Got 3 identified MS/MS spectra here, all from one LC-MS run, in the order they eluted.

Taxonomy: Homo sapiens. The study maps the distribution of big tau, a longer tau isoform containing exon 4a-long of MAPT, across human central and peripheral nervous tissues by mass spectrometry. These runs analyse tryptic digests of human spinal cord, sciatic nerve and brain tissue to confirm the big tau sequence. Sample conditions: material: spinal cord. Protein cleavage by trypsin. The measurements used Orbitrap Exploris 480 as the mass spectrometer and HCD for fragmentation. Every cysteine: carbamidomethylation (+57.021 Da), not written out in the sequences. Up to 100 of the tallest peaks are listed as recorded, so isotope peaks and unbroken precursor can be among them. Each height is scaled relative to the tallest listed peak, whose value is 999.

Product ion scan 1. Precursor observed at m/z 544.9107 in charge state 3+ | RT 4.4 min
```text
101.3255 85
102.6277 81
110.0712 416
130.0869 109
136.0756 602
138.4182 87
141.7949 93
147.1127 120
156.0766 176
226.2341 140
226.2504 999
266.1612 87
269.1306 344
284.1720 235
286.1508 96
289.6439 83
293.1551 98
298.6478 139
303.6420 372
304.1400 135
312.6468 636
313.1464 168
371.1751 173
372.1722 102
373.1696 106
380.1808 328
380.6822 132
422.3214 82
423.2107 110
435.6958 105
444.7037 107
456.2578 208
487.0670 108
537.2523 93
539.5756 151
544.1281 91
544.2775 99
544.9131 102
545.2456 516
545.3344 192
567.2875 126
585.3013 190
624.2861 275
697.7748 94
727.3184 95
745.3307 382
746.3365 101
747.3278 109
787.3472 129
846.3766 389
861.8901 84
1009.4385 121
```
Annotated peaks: 147.1127 (y1 +K) | 284.1720 (y2 +H) | 456.2578 (y4 +AT) | 585.3013 (y5 +E) | 293.1551 (y5(2+)) | 745.3307 (y6 +C) | 373.1696 (y6(2+)) | 846.3766 (y7 +T) | 1009.4385 (y8 +Y) | 286.1508 (b2 +ER) | 423.2107 (b3 +H) | 537.2523 (b4 +N) | 269.1306 (b4(2+)) | 624.2861 (b5 +S) | 312.6468 (b5(2+)) | 787.3472 (b6 +Y) | 444.7037 (b7(2+) +T) | 130.0869 (y1-NH3) | 266.1612 (y2-H2O) | 567.2875 (y5-H2O) | 727.3184 (y6-H2O) | 303.6420 (b5-H2O(2+)) | 435.6958 (b7-H2O(2+)) | 544.9131 (precursor(3+)) | 110.0712 (imm. H) | 136.0756 (imm. Y) | 313.1464 (b5(2+) 13C) | 746.3365 (y6 13C)
Call: ERHNSYTCEATHK [0.99]
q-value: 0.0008; Order not shown by the fragments: E1-R2, A10-T11

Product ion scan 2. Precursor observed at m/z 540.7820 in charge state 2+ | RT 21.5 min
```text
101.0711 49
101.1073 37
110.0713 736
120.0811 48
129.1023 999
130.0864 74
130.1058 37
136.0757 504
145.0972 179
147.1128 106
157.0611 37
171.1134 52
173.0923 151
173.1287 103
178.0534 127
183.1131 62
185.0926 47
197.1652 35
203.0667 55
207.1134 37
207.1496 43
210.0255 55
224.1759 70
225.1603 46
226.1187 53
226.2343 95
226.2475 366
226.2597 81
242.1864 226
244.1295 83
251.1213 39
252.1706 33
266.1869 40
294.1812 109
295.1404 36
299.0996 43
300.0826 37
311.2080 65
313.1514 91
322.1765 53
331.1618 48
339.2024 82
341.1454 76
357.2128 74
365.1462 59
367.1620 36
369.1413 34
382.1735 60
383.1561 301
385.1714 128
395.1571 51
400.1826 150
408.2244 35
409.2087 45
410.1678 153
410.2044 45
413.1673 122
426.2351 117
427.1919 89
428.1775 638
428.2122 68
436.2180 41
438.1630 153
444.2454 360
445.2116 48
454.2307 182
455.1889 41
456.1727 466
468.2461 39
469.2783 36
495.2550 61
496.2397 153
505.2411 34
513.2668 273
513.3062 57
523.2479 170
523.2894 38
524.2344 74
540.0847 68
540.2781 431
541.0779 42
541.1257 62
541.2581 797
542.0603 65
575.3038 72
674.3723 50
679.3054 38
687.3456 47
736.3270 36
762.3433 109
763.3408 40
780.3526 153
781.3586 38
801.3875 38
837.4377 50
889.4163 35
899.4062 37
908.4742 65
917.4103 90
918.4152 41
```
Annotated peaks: 147.1128 (y1 +K) | 294.1812 (y2 +F) | 409.2087 (y3 +D) | 524.2344 (y4 +D) | 837.4377 (y7 +LSL) | 244.1295 (b2 +KD) | 357.2128 (b3 +L) | 444.2454 (b4 +S) | 129.1023 (y1-H2O) | 130.0864 (y1-NH3) | 226.1187 (b2-H2O) | 339.2024 (b3-H2O) | 426.2351 (b4-H2O) | 101.1073 (a1) | 120.0811 (imm. F) | 130.1058 (y1-H2O 13C)
Call: KDLSLDDFK [0.90]
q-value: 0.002; Source protein: Thioredoxin-dependent peroxide reductase, mitochondrial (PRDX3, P30048); Species: Homo sapiens; Order not shown by the fragments: K1-D2

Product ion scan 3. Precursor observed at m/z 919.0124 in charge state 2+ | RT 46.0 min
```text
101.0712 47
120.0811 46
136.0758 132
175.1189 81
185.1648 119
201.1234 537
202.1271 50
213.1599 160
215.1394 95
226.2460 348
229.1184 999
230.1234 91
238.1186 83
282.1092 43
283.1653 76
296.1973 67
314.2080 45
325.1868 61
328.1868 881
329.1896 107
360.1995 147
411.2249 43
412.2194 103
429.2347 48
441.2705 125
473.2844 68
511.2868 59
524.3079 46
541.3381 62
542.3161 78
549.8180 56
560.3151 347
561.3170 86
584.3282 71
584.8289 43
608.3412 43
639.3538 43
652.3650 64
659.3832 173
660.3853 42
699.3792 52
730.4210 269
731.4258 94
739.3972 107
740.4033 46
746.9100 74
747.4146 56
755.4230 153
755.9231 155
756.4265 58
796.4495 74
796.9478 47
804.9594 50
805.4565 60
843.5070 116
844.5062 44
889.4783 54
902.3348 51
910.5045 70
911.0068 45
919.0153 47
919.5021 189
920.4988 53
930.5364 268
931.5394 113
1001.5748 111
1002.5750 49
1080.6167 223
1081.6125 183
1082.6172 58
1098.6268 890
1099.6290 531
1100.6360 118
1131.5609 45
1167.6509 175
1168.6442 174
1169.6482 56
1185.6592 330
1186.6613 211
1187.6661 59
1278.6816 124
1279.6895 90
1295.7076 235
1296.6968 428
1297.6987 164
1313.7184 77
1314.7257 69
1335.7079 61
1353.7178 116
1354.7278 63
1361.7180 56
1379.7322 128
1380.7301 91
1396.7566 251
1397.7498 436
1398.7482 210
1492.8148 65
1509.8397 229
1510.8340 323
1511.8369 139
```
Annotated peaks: 175.1189 (y1 +R) | 360.1995 (y3 +GQ) | 473.2844 (y4 +L) | 560.3151 (y5 +S) | 659.3832 (y6 +V) | 730.4210 (y7 +A) | 843.5070 (y8 +L) | 930.5364 (y9 +S) | 1001.5748 (y10 +A) | 1098.6268 (y11 +P) | 549.8180 (y11(2+)) | 1167.6509 (y12 +S[-18.0106]) | 584.3282 (y12(2+)) | 1295.7076 (y13 +Q) | 1396.7566 (y14 +T) | 1509.8397 (y15 +L) | 755.4230 (y15(2+)) | 804.9594 (y16(2+) +V) | 229.1184 (b2 +DI) | 328.1868 (b3 +V) | 441.2705 (b4 +L) | 542.3161 (b5 +T) | 739.3972 (b7 +QS[-18.0106]) | 1080.6167 (y11-H2O) | 1278.6816 (y13-NH3) | 639.3538 (y13-H2O(2+)) | 1379.7322 (y14-NH3) | 1492.8148 (y15-NH3) | 746.9100 (y15-NH3(2+)) | 796.4495 (y16-NH3(2+)) | 524.3079 (b5-H2O) | 652.3650 (b6-H2O) | 889.4783 (b9-H2O) | 201.1234 (a2) | 910.5045 (precursor-NH3(2+)) | 919.0153 (precursor(2+)) | 185.1648 (internal IV-CO) | 213.1599 (internal IV) | 215.1394 (internal LT) | 238.1186 (internal S[-18.0106]PA) | 296.1973 (internal VLT-H2O) | 314.2080 (internal VLT) | 412.2194 (internal LTQS[-18.0106]) | 101.0712 (imm. Q) | 202.1271 (a2 13C) | 230.1234 (b2 13C) | 329.1896 (b3 13C) | 561.3170 (y5 13C) | 584.8289 (y12(2+) 13C) | 660.3853 (y6 13C) | 731.4258 (y7 13C) | 740.4033 (b7 13C) | 747.4146 (y15-NH3(2+) 13C) | 755.9231 (y15(2+) 13C) | 756.4265 (y15(2+) 13C2) | 796.9478 (y16-NH3(2+) 13C) | 805.4565 (y16(2+) 13C) | 844.5062 (y8 13C) | 911.0068 (precursor-NH3(2+) 13C) | 931.5394 (y9 13C) | 1002.5750 (y10 13C) | 1081.6125 (y11-H2O 13C) | 1082.6172 (y11-H2O 13C2) | 1099.6290 (y11 13C) | 1100.6360 (y11 13C2) | 1168.6442 (y12 13C) | 1169.6482 (y12 13C2) | 1279.6895 (y13-NH3 13C) | 1380.7301 (y14-NH3 13C) | 1510.8340 (y15 13C) | 1511.8369 (y15 13C2)
Call: DIVLTQS[-18.0106]PASLAVSLGQR [0.85]
Order not shown by the fragments: D1-I2, G16-Q17